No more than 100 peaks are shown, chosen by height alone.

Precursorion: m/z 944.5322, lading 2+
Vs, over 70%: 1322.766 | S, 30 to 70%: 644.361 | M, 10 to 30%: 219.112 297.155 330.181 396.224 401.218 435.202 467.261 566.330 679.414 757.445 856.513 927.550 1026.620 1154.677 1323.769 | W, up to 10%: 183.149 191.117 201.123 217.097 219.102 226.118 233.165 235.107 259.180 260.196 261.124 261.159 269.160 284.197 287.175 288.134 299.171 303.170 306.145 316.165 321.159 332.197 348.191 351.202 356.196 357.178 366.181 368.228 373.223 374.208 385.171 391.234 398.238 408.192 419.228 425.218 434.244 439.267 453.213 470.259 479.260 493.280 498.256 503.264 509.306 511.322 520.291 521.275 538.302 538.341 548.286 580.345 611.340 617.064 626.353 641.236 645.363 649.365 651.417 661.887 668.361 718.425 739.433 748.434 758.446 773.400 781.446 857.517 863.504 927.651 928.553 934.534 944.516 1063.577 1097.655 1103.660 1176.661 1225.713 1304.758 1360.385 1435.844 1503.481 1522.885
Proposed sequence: FAFSLPAGAVAVLPSAEIK (99%)
Calculated mass: 1887.0506 Da
Error: -0.4 ppm
Explained intensity: 73%
Bond coverage: 13 of 18
From protein: Xaa-Pro aminopeptidase (CTHT_0040650, G0SA15)
Marked peaks: 191.117 [a2] | 201.123 [int(SL)] | 217.097 [int(FS-H2O)] | 219.112 [b2] | 226.118 [int(PAG)] | 235.107 [int(FS)] | 260.196 [y2] | 284.197 [int(AVL)] | 288.134 [int(AFS-H2O)] | 297.155 [int(PAGA)] | 299.171 [int(AGAV)] | 306.145 [int(AFS)] | 330.181 [int(FSL-H2O)] | 348.191 [int(FSL)] | 366.181 [b3] | 385.171 [int(PSAE)] | 396.224 [int(PAGAV)] | 419.228 [int(AFSL)] | 425.218 [a4] | 435.202 [b4-H2O] | 453.213 [b4] | 467.261 [int(PAGAVA)] | 498.256 [int(PSAEI)] | 548.286 [b5-H2O] | 626.353 [y6-H2O] | 644.361 [y6] | 645.363 [y6+i] | 661.887 [y14^2] | 718.425 [y15^2] | 739.433 [y7-H2O] | 757.445 [y7] | 758.446 [y7+i] | 773.400 [b8-H2O] | 856.513 [y8] | 857.517 [y8+i] | 927.550 [y9] | 928.553 [y9+i] | 1026.620 [y10] | 1097.655 [y11] | 1154.677 [y12] | 1225.713 [y13] | 1304.758 [y14-H2O] | 1322.766 [y14] | 1323.769 [y14+i] | 1435.844 [y15] | 1522.885 [y16]

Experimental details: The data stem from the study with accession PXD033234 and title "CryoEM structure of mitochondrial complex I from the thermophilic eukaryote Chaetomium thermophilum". Species of origin: Thermochaetoides thermophila. Sample details: material: purified mitochondrial complex I. The protease here was trypsin. The instrument in this experiment was Orbitrap Fusion Lumos; ions were fragmented by HCD.